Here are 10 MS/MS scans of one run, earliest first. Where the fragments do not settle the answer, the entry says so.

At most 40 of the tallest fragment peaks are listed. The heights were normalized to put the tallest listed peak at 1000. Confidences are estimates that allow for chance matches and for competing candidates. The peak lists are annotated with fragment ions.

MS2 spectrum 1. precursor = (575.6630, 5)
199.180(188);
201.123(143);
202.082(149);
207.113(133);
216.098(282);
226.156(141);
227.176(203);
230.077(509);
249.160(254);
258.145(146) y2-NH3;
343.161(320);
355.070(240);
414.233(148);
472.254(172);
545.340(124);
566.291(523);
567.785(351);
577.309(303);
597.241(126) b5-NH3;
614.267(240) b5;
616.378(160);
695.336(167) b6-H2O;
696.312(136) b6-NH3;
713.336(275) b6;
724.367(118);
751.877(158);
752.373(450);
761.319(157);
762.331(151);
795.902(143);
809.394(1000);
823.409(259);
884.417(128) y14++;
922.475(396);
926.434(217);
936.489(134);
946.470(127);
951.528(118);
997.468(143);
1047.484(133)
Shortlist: {"WQQGNVFSC[Carbamidomethyl]SVM[Oxidation]HEALH[Carbamidomethyl]NHYTQK": 0.10, "WQQGNVFSC[Carbamidomethyl]SVM[Oxidation]HEALHNH[Carbamidomethyl]YTQK": 0.10, "WQQGNVFSC[Carbamidomethyl]SVM[Oxidation]H[Carbamidomethyl]EALHNHYTQK": 0.10, "anything else": 0.70}
Neutral mass: 2873.279 Da

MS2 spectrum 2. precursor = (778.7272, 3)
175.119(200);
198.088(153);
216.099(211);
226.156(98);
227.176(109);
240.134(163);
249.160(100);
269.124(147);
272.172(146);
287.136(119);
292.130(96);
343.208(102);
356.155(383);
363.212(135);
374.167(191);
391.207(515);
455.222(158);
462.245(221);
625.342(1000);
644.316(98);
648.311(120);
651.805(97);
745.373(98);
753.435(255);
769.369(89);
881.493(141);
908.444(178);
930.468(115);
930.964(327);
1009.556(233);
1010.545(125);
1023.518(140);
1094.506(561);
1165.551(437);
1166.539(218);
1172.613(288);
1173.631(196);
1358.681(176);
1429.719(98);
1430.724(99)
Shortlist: no peptide assigned
Neutral mass: 2333.160 Da

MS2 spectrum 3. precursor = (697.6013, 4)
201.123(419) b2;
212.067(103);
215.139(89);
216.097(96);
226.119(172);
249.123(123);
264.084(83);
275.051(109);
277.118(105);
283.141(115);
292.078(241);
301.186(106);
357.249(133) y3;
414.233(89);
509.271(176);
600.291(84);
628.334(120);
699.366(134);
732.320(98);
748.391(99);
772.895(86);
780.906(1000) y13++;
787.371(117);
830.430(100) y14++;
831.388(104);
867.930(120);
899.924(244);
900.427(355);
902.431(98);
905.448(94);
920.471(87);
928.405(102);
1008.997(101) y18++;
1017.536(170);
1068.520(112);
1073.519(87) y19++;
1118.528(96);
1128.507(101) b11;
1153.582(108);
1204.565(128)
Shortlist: {"SLLS[Formyl]NVEGDNAVPMQHNNRPTQPLK": 0.35, "anything else": 0.65}
Neutral mass: 2786.376 Da

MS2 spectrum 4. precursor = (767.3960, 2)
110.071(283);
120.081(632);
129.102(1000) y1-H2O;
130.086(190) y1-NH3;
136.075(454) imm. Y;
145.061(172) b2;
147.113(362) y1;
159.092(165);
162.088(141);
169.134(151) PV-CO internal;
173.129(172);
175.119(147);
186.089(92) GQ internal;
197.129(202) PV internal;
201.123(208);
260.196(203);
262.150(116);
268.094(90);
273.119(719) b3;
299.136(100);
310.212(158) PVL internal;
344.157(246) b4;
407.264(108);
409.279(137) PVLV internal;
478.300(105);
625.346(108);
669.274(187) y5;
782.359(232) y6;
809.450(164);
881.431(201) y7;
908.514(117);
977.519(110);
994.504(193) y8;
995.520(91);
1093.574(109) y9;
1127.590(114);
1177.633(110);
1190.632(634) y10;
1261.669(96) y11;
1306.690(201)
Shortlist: {"SGQAPVLVIYEDS[Formyl]K": 0.85, "anything else": 0.15}
Mods: formylation on S13 | Elemental formula: C68H108N16O24 | Precursor error: +3.4 ppm | Cleavages seen: 9 of 13 | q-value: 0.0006 | Neutral mass: 1532.777 Da | Stretches of unproven order: S1-G2, Y10-S13

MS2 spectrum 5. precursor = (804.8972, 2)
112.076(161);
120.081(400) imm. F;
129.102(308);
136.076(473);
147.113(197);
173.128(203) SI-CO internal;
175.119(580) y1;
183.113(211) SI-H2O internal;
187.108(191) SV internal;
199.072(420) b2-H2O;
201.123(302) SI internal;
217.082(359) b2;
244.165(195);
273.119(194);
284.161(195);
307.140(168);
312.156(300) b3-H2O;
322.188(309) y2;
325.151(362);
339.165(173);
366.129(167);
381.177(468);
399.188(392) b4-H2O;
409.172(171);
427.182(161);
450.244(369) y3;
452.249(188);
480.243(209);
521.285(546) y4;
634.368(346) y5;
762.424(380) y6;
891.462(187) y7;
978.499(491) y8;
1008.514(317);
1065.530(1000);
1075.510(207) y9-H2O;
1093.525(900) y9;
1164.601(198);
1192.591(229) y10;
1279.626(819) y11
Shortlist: {"ESISVS[Formyl]SEQLAQFR": 0.60, "ESIS[Formyl]VSSEQLAQFR": 0.30}
Neutral mass: 1607.780 Da

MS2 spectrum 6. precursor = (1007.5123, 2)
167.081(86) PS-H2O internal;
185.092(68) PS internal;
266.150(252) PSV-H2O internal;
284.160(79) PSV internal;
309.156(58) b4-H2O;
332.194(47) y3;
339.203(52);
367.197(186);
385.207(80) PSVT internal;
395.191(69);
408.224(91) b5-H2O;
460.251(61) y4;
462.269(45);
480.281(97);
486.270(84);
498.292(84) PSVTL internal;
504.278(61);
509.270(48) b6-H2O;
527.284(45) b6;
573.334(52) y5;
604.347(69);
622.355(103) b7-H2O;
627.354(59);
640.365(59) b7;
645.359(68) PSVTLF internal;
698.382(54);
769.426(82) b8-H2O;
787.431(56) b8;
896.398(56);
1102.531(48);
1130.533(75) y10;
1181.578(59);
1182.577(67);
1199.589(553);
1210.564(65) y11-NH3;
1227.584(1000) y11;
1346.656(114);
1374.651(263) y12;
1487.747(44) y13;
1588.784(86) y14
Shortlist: {"AAPSVTLFPPSS[Formyl]EELQANK": 0.20, "AAPSVTLFPPS[Formyl]SEELQANK": 0.20, "anything else": 0.60}
Neutral mass: 2013.010 Da

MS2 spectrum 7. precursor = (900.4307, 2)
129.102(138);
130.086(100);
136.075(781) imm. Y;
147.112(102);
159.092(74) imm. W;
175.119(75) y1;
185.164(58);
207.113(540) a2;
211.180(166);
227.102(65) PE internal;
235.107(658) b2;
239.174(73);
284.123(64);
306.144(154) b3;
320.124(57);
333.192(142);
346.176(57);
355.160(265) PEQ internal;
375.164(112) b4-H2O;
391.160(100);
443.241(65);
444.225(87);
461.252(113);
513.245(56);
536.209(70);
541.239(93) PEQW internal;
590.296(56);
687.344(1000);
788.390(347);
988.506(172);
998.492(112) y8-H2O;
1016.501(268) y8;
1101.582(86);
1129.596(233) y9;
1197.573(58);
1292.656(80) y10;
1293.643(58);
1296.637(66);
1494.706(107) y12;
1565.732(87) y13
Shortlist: {"YAASS[Formyl]YLSLTPEQWR": 0.35, "anything else": 0.65}
Neutral mass: 1798.847 Da

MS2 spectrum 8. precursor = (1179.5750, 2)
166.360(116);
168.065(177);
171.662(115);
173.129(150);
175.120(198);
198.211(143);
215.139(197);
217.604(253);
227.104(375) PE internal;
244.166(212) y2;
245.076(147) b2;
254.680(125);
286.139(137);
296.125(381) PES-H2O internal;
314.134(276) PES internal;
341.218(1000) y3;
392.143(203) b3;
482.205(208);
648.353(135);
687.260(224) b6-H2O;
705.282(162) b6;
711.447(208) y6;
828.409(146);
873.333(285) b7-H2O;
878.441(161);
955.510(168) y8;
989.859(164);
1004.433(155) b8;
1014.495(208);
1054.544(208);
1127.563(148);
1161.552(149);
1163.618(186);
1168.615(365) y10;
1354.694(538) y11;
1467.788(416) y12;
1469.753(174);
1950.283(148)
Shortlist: {"S[Formyl]EFPESWLWNVEDLKEPPK": 0.70, "[Formyl]-SEFPESWLWNVEDLKEPPK": 0.15}
Neutral mass: 2357.135 Da

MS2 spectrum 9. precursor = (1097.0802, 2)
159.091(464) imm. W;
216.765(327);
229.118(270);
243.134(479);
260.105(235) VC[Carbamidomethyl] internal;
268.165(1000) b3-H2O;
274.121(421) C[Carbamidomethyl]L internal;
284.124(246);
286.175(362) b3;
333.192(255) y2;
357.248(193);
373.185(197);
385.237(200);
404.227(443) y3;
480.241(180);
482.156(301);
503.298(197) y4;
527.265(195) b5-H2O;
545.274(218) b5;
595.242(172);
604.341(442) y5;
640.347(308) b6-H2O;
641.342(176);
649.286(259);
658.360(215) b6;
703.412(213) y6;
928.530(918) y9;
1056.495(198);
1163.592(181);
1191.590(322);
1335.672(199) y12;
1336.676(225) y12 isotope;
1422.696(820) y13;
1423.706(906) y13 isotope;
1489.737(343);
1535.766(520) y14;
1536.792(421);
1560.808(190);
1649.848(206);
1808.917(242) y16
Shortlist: {"ATLVC[Carbamidomethyl]LISD[Dehydrated]FYPGAVTVAWK": 0.85, "anything else": 0.15}
Mods: carbamidomethylation on C5 and dehydration on D9 | Elemental formula: C104H157N23O27S | Precursor error: +5.4 ppm | Cleavages seen: 12 of 19 | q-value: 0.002 | Neutral mass: 2192.146 Da | Stretches of unproven order: A1-L3, D9-Y11, P12-A14, W19-K20

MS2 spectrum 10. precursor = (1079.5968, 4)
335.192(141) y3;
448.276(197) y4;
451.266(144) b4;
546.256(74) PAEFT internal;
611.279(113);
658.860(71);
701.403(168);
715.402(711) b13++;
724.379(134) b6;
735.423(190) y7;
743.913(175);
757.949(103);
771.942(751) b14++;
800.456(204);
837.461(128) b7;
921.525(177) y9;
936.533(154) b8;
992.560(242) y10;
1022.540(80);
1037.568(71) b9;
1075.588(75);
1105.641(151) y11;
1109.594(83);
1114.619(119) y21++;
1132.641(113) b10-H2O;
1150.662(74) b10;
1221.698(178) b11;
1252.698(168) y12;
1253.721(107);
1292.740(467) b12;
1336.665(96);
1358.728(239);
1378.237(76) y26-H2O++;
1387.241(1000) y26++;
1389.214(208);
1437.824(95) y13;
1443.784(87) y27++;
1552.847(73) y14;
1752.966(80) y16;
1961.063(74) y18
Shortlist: {"LLSHC[Carbamidomethyl]LLVTLAAHLPAEFTPAVHASLDK[Carbamidomethyl]FLASVSTVLTSK": 0.80, "LLSHC[Carbamidomethyl]LLVTLAAHLPAEFTPAVHASLD[Carbamidomethyl]KFLASVSTVLTSK": 0.05}
Neutral mass: 4314.358 Da

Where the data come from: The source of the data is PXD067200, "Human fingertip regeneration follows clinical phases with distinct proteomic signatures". Derived from Homo sapiens. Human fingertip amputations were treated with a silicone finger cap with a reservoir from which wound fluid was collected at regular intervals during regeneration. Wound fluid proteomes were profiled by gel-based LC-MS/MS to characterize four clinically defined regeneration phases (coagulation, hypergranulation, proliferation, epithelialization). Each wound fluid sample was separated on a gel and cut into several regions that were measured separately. Conditions of this sample: material: wound fluid; clinical group: fingertip amputation wound; treatment: silicone finger cap. Proteins were subjected to digestion with trypsin. Which instrument? Q Exactive HF.